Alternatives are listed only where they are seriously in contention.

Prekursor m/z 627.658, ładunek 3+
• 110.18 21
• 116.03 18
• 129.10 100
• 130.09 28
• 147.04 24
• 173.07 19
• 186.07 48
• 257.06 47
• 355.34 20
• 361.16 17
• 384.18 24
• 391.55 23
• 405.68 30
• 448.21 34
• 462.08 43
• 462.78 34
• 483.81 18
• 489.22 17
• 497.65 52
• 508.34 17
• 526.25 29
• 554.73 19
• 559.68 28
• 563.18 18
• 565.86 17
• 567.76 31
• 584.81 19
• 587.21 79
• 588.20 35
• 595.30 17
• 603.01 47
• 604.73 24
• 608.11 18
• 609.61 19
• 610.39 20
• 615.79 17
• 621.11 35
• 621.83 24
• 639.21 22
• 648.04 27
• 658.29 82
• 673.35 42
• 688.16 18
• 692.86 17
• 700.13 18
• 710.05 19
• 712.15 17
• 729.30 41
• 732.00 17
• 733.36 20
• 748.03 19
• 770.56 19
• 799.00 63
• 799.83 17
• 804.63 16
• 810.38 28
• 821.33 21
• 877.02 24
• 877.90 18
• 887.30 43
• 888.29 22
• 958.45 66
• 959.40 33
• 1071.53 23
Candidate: GAGVGGHHHLAGTAAGANIGR
Est. probability: 99%
Not ruled out: n/a
Elemental formula: C78H125N31O24
Protein: Paired amphipathic helix protein Sin3a (Sin3A, A0A0B4K765)
Residues: 769-789
Species: Drosophila melanogaster
Annotated peaks: imm H = 110.18; b2 = 129.10; y3^2+ = 173.07; b3 = 186.07; b9^2+ = 405.68; b10^2+ = 462.08; b11^2+ = 497.65; b12^2+ = 526.25; b13-H2O^2+ = 567.76; y6 = 587.21; y6 isotope = 588.20; y13^2+ = 604.73; precursor-H2O^3+ = 621.83; b15^2+ = 648.04; y7 = 658.29; b8 or y14^2+ = 673.35; b17^2+ = 712.15; y8 = 729.30; y16^2+ = 770.56; y17^2+ = 799.00; b9 = 810.38; y19^2+ = 877.02; y10 = 887.30; y10 isotope = 888.29; y11 = 958.45; y11 isotope = 959.40; y12 = 1071.53

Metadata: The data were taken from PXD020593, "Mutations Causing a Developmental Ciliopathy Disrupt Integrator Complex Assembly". Organisms in this study: Drosophila melanogaster and Homo sapiens. Experimental condition: strain: S2. The digest was prepared with trypsin. Mass spectrometer used: Orbitrap Fusion. Expect fragment mass errors of up to 0.5 m/z.